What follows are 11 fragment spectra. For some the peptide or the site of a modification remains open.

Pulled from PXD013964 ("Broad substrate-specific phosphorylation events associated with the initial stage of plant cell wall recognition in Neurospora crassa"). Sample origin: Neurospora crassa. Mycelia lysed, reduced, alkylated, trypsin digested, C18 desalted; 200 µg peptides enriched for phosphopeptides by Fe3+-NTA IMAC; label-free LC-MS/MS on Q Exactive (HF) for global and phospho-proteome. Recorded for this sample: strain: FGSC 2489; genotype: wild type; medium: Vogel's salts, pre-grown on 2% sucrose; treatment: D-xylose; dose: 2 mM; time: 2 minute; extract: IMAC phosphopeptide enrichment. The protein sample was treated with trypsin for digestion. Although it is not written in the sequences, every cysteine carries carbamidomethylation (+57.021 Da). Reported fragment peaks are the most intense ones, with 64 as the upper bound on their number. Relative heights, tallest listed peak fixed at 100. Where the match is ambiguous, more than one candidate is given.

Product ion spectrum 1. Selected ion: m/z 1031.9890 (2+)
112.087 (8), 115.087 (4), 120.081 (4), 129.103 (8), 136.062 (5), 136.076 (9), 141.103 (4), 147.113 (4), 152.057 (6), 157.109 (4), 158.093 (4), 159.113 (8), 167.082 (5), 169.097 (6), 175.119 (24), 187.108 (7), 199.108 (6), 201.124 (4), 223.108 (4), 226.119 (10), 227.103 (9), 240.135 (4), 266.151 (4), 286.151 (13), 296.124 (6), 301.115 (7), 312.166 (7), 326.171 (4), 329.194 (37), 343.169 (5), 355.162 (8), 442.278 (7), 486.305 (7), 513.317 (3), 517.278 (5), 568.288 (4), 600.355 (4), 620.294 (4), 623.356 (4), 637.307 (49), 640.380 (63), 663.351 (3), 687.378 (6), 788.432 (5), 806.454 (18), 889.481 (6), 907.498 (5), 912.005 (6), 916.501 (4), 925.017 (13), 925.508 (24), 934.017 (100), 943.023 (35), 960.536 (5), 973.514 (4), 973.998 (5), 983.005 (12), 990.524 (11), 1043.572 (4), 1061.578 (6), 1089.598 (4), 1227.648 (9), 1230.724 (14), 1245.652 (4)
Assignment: REGPQS[+79.9663]PLLTPS[+79.9663]PGPLTR - high, 99%
Mods: phosphorylation on S6 and phosphorylation on S12
Chemical formula: C83H141N25O32P2
Identified fragments: imm R-NH3 112.087 | y1-H2O 157.109 | y1-NH3 158.093 | y1 175.119 | b2 286.151 | b3 343.169 | y4 486.305 | b5 568.288 | b11-NH3^2+ 620.294 | y6-NH3 623.356 | b6-H3PO4 637.307 | y6 640.380 | y8-H3PO4 806.454 | y9-H3PO4 907.498 | b9-H3PO4 960.536 | precursor-H3PO4^2+ 983.005 | b10-H3PO4 1061.578 | y12-H3PO4 1230.724

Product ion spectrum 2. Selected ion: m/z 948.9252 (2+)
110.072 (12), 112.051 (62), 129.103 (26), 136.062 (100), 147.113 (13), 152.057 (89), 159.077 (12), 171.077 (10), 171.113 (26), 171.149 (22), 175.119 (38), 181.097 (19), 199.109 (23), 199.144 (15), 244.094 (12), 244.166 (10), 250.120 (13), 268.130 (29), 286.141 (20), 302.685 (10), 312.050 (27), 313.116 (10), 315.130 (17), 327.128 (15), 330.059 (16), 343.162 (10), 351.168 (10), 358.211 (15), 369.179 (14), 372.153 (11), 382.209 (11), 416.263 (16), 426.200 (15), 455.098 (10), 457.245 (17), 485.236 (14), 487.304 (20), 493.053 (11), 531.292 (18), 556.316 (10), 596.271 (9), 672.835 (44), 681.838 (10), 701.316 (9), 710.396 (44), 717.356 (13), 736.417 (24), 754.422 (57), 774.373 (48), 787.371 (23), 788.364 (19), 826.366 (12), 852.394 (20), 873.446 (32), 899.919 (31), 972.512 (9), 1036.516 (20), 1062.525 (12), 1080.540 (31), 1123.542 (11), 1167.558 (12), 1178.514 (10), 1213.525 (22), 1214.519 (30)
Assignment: TGSPTSTSPNDPTS[+79.9663]AGAIR - medium, 80%; alternatively TGSPTSTSPNDPT[+79.9663]SAGAIR - very low, 5%
Identified fragments for the first candidate: b2 159.077 | y1 175.119 | internal SPT-H2O 268.130 | internal SPT 286.141 | internal PND 327.128 | b4 343.162 | y4 416.263 | b5-H2O 426.200 | y5 487.304 | y6-H3PO4 556.316 | b8-H2O 701.316 | y8-H3PO4 754.422 | y16^2+ 826.366 | y8 852.394 | precursor-H3PO4^2+ 899.919 | y11-H3PO4 1080.540 | y12-H3PO4 1167.558 | y11 1178.514

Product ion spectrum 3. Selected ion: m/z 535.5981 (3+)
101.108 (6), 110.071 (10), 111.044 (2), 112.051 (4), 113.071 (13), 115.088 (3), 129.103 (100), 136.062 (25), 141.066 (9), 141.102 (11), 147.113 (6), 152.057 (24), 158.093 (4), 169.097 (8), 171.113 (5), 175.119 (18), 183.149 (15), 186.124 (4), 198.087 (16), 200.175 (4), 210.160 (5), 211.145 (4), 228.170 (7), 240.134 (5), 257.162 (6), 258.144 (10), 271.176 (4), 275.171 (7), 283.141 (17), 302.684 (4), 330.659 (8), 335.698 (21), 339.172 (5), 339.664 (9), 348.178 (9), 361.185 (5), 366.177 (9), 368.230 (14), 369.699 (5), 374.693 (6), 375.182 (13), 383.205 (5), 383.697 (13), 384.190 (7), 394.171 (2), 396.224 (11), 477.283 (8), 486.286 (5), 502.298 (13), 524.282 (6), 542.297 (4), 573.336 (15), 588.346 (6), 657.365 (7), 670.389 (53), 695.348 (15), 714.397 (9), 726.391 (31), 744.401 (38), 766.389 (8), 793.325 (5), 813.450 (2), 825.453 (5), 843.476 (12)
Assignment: S[+79.9663]AGGKPTNAAPAGGIQK - high, 99%
Mods: phosphorylation on S1
Chemical formula: C64H110N21O25P
Identified fragments: imm K 101.108 | y1-H2O 129.103 | b2-H3PO4 141.066 | y1 147.113 | b3-H3PO4 198.087 | internal AAP 240.134 | y2-H2O 257.162 | y2-NH3 258.144 | y2 275.171 | internal PAGG 283.141 | y7^2+ 335.698 | b8-H3PO4^2+ 348.178 | b5-H3PO4 383.205 | b9-H3PO4^2+ 383.697 | internal PTNA 384.190 | internal PAGGI 396.224 | y5 502.298 | internal PAGGIQ 524.282 | y6 573.336 | y7 670.389 | b8-H3PO4 695.348 | b9-H3PO4 766.389 | b8 793.325

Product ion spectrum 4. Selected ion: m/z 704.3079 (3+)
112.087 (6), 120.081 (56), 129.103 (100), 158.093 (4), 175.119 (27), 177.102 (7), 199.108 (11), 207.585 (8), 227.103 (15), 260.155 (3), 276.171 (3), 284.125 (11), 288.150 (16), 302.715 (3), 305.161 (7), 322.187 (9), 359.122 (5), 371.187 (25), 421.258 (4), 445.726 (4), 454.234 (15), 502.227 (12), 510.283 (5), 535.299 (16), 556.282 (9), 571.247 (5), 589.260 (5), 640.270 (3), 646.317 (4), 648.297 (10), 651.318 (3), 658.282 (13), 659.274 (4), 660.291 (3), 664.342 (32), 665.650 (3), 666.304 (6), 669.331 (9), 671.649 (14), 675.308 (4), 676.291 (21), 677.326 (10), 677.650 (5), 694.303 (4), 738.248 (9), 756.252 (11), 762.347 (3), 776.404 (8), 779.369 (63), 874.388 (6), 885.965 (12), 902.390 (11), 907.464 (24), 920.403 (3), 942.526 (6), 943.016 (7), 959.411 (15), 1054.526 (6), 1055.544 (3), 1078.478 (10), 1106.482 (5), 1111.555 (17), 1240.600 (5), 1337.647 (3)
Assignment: RMT[+79.9663]MSSPEGFKDENVFR - medium, 75%; alternatively RMTMSS[+79.9663]PEGFKDENVFR - very low, 10%; alternatively RMTMS[+79.9663]SPEGFKDENVFR - very low, 10%
Identified fragments for the first candidate: imm R-NH3 112.087 | imm F 120.081 | y1-NH3 158.093 | y1 175.119 | internal PE-CO 199.108 | internal PE 227.103 | a2 260.155 | internal FK 276.171 | internal PEG 284.125 | b2 288.150 | y2-NH3 305.161 | y2 322.187 | internal DEN 359.122 | b3-H3PO4 371.187 | y3 421.258 | y7-NH3^2+ 445.726 | y7^2+ 454.234 | b4-H3PO4 502.227 | y4 535.299 | y9^2+ 556.282 | b5-H3PO4 589.260 | y5 664.342 | y11^2+ 669.331 | precursor-H3PO4^3+ 671.649 | b12-H3PO4^2+ 675.308 | b6-H3PO4 676.291 | b6-H2O 756.252 | y6-NH3 762.347 | y6 779.369 | b8-H3PO4 902.390 | y7 907.464 | b9-H3PO4 959.411 | y8 1054.526 | b10-H3PO4 1106.482 | y9 1111.555 | y10 1240.600 | y11 1337.647

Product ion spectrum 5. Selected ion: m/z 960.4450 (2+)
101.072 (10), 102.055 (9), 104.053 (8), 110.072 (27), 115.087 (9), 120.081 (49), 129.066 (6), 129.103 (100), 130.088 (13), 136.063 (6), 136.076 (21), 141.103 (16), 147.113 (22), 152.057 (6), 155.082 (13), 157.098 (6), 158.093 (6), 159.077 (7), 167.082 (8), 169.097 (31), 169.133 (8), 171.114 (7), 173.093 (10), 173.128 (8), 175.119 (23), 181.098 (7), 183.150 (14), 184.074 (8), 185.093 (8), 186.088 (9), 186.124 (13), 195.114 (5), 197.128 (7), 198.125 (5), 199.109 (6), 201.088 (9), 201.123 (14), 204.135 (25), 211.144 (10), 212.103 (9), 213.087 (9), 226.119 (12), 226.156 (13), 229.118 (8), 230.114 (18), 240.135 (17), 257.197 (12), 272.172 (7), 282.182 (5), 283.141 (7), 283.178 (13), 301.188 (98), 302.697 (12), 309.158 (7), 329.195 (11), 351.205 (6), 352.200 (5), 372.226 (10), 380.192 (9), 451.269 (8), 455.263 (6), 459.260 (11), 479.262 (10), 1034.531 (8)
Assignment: KKSS[+79.9663]PM[+15.9949]MPTFMVSAPGK - low, 40%; alternatively KKS[+79.9663]SPMM[+15.9949]PTFMVSAPGK - very low, 30%; alternatively KKS[+79.9663]SPM[+15.9949]MPTFMVSAPGK - very low, 20%
Identified fragments for the first candidate: imm M 104.053 | imm F 120.081 | y1-H2O 129.103 | y1-NH3 130.088 | y1 147.113 | y2-H2O 186.124 | y2 204.135 | internal APG 226.119 | b2 257.197 | y3-H2O 283.178 | y3 301.188 | y4 372.226 | y5 459.260 | y10 1034.531

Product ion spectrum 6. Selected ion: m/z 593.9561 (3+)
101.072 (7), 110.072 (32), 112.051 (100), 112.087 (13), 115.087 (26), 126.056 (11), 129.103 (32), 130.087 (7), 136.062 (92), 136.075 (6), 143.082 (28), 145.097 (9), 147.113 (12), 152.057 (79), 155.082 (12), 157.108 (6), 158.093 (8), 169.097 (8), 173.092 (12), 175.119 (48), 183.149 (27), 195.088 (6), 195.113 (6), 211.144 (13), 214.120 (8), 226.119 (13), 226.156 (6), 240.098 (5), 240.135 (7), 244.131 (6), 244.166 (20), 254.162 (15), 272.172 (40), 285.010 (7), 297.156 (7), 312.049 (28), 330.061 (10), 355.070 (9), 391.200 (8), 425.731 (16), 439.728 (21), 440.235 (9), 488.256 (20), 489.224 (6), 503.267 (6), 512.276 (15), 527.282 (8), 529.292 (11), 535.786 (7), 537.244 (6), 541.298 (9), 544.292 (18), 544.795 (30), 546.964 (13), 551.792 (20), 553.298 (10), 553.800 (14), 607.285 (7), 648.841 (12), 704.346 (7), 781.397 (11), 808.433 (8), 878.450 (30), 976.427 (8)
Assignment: AAATAATAS[+79.9663]PTEKPSTPK - medium, 80%; alternatively AAATAATASPT[+79.9663]EKPSTPK - very low, 5%; alternatively something else - very low, 15%
Identified fragments for the first candidate: a2 115.087 | y1-H2O 129.103 | y1-NH3 130.087 | b2 143.082 | y1 147.113 | b3 214.120 | y2-H2O 226.156 | y2 244.166 | b4-H2O 297.156 | y5-NH3 512.276 | y10-H3PO4^2+ 527.282 | y13-H3PO4^2+ 648.841

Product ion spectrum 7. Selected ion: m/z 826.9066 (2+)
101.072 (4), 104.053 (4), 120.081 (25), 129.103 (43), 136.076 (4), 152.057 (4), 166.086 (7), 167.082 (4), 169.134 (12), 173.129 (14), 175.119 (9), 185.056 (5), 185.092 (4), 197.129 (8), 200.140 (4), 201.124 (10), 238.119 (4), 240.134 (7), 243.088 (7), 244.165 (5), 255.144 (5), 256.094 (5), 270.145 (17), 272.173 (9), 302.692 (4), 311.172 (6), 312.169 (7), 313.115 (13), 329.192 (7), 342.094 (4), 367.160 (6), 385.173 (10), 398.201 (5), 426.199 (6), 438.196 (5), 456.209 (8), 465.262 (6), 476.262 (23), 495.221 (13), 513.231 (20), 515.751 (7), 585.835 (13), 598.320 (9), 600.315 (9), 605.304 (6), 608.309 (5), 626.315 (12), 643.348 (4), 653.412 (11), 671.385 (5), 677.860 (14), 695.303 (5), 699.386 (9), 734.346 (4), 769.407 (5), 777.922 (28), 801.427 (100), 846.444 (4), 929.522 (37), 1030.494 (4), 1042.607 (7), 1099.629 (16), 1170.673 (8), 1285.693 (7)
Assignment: SLS[+79.9663]DAGIKPVEFGPR - high, 99%
Mods: phosphorylation on S3
Chemical formula: C70H114N19O25P
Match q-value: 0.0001
Identified fragments: imm F 120.081 | internal PV-CO 169.134 | a2 173.129 | y1 175.119 | internal PV 197.129 | b2 201.124 | y2-NH3 255.144 | b3-H3PO4 270.145 | y2 272.173 | y3-NH3 312.169 | y3 329.192 | b4-H3PO4 385.173 | b5-H3PO4 456.209 | y8^2+ 465.262 | y4 476.262 | b6-H3PO4 513.231 | b10-H2O^2+ 515.751 | y11^2+ 585.835 | y5 605.304 | b7-H3PO4 626.315 | y12^2+ 643.348 | y13-H3PO4^2+ 677.860 | precursor-H3PO4^2+ 777.922 | y7 801.427 | y8 929.522 | b10-H2O 1030.494 | y9 1042.607 | y10 1099.629 | y11 1170.673 | y12 1285.693

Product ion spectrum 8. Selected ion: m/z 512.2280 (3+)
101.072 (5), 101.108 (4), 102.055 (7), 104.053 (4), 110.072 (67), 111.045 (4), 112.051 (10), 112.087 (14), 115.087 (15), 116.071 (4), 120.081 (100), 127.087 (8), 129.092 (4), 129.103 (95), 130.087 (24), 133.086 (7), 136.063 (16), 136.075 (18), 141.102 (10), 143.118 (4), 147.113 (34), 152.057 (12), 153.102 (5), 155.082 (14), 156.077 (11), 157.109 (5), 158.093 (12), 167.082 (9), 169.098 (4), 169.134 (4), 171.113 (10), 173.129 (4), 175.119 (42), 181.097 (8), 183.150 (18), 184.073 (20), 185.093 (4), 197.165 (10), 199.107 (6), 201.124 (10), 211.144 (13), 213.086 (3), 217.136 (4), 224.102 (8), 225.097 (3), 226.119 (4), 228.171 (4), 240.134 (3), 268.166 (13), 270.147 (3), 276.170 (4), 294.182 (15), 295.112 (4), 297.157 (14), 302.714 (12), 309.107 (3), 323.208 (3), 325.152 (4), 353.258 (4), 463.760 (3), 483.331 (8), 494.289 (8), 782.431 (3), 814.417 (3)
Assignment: KNSSHS[+79.9663]ATNSFFK - very low, 30%; alternatively KNSSHSATNS[+79.9663]FFK - very low, 15%; alternatively KNSSHSAT[+79.9663]NSFFK - very low, 15%; alternatively KNSS[+79.9663]HSATNSFFK - very low, 15%; alternatively something else - very low, 25%
Identified fragments for the first candidate: a1 101.108 | imm H 110.072 | imm F 120.081 | y1-H2O 129.103 | y1-NH3 130.087 | y1 147.113 | b2-NH3 226.119 | y2-H2O 276.170 | y2 294.182 | y7 814.417

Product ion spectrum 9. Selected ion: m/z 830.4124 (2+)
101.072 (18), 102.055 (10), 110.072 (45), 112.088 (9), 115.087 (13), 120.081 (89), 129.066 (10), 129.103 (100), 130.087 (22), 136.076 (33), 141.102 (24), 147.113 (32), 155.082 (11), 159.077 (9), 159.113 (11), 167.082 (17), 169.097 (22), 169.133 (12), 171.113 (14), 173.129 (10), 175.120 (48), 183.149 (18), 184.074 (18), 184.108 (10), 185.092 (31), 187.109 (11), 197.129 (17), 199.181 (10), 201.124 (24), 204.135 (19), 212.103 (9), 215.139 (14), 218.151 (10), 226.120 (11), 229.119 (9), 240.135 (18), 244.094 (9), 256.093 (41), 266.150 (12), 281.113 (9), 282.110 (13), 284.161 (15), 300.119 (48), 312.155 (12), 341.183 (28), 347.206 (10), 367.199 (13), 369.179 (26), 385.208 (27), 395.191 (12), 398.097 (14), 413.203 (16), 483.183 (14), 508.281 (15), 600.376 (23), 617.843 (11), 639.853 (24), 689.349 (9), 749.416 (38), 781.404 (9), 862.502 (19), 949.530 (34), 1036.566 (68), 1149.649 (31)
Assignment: TT[+79.9663]DILSSISTTLTAR - medium, 80%; alternatively T[+79.9663]TDILSSISTTLTAR - very low, 15%
Identified fragments for the first candidate: imm R-NH3 112.088 | y1 175.120 | b2-H3PO4 185.092 | b3-H3PO4 300.119 | y3 347.206 | b3 398.097 | b4-H3PO4 413.203 | y7 749.416 | y8 862.502 | y9 949.530 | y10 1036.566 | y11 1149.649

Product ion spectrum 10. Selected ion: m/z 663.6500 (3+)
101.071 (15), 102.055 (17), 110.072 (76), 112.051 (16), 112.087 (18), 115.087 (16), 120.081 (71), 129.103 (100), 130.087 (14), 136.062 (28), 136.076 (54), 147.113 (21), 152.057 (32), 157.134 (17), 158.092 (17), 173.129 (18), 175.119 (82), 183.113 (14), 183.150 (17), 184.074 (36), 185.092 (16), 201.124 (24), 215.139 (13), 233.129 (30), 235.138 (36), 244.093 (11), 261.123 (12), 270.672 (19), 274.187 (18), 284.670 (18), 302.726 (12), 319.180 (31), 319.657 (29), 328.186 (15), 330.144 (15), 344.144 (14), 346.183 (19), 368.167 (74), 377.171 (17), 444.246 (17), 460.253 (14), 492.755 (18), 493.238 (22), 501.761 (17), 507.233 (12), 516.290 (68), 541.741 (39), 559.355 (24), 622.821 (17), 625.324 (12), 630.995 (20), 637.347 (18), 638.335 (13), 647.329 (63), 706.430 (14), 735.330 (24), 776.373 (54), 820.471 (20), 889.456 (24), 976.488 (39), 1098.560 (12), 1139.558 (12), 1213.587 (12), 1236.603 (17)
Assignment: RRSS[+79.9663]VSPYSLEMGLGNR - medium, 65%; alternatively RRS[+79.9663]SVSPYSLEMGLGNR - very low, 30%
Identified fragments for the first candidate: imm E 102.055 | imm R-NH3 112.087 | imm Y 136.076 | y1-NH3 158.092 | internal SL-CO 173.129 | y1 175.119 | internal SL-H2O 183.113 | internal SP 185.092 | internal SL 201.124 | internal PY-CO 233.129 | b4-H3PO4^2+ 235.138 | internal PY 261.123 | b5-H3PO4^2+ 284.670 | b6-H3PO4^2+ 328.186 | y3 346.183 | b6-H2O^2+ 368.167 | b6^2+ 377.171 | b9-H3PO4^2+ 501.761 | b8^2+ 507.233 | y5 516.290 | b9-H2O^2+ 541.741 | b11-H3PO4^2+ 622.821 | precursor-H3PO4^3+ 630.995 | y6 647.329 | b6-H2O 735.330 | y7 776.373 | y8 889.456 | y9 976.488 | y10 1139.558 | y11 1236.603

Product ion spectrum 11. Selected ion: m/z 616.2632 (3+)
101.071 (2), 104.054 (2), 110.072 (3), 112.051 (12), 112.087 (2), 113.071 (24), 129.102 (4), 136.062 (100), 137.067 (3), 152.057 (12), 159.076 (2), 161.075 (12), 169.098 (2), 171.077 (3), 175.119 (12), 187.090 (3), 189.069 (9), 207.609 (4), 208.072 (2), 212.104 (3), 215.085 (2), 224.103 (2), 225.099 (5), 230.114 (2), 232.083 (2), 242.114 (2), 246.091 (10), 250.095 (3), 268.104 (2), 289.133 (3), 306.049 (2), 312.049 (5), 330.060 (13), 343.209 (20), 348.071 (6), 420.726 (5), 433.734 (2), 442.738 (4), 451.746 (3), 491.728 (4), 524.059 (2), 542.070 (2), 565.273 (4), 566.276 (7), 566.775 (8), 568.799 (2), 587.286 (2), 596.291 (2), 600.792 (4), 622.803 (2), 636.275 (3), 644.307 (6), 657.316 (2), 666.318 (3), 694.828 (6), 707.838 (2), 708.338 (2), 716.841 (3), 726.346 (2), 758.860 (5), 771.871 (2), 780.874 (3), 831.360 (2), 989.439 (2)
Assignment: GMGATSASSDGSGRTT[+79.9663]PAR - medium, 65%; alternatively GMGATSASSDGS[+79.9663]GRTTPAR - very low, 20%; alternatively GMGATSASSDGSGRT[+79.9663]TPAR - very low, 10%
Identified fragments for the first candidate: imm M 104.054 | imm R-NH3 112.087 | a2 161.075 | y1 175.119 | b2 189.069 | internal GAT-H2O 212.104 | internal GAT 230.114 | b3 246.091 | y3 343.209 | y9-H3PO4^2+ 442.738 | y9^2+ 491.728 | y12-H3PO4^2+ 587.286 | y13-H3PO4^2+ 622.803 | y12^2+ 636.275 | y14-H3PO4^2+ 666.318 | y15-H3PO4^2+ 716.841 | y17-H3PO4^2+ 780.874